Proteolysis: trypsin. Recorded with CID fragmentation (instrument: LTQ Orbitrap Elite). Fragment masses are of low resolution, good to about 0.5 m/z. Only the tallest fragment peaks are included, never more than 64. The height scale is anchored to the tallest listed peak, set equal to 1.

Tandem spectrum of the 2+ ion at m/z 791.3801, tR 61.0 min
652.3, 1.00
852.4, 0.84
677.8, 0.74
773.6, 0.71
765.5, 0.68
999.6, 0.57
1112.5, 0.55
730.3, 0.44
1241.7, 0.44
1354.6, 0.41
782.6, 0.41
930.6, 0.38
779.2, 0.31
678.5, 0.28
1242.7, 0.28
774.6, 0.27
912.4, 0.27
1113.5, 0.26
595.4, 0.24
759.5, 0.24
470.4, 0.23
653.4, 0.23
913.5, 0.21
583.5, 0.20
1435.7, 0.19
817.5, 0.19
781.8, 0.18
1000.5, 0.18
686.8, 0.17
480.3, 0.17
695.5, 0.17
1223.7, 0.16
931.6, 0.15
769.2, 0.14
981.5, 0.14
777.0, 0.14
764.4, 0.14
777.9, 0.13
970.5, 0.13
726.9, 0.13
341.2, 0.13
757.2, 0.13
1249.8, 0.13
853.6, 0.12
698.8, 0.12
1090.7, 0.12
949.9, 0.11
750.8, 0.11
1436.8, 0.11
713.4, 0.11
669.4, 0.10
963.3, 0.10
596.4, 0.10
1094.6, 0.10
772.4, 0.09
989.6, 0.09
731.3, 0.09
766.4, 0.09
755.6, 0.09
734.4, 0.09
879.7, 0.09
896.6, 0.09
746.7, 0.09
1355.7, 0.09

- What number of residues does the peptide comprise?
  14 residues.

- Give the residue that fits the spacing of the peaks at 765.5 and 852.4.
  Gap 86.9: serine (S), residue mass 87.0.

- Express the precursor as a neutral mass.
  Multiplying (m/z − 1.00728) by 2 gives a neutral mass of 1580.746 Da.

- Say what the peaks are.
  652.3 y6; 852.4 y8; 677.8 y12++; 765.5 y7; 999.6 y9; 1112.5 y10; 730.3 b6; 1241.7 y11; 1354.6 y12; 782.6 precursor-H2O++; 930.6 b8; 1242.7 y11 isotope; 1113.5 y10 isotope; 595.4 y5; 470.4 b4; 653.4 y6 isotope; 583.5 b5; 1435.7 b13; 817.5 b7; 1000.5 y9 isotope; 480.3 y4; 1223.7 y11-H2O; 931.6 b8 isotope; 981.5 y9-H2O; 970.5 b9-NH3; 341.2 b3; 1249.8 b11; 853.6 y8 isotope; 1436.8 b13 isotope; 713.4 b6-NH3; 596.4 y5 isotope; 1094.6 y10-H2O; 731.3 b6 isotope; 766.4 y7 isotope; 734.4 y13++; 1355.7 y12 isotope

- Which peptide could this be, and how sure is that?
  NILELM[Oxidation]SLGDM[Oxidation]ADK (99%)

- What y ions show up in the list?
  y4, y5, y6, y7, y8, y9, y10, y11, y12 and y13.

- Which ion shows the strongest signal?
  What appears at m/z 652.3 is y6, namely the last 6 residues (GDMADK), charge 1+.

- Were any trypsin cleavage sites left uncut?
  No missed cleavages.

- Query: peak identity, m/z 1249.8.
  m/z: 1249.8 | Ion: b11 | Description: the first 11 residues (NILELMSLGDM), charge 1+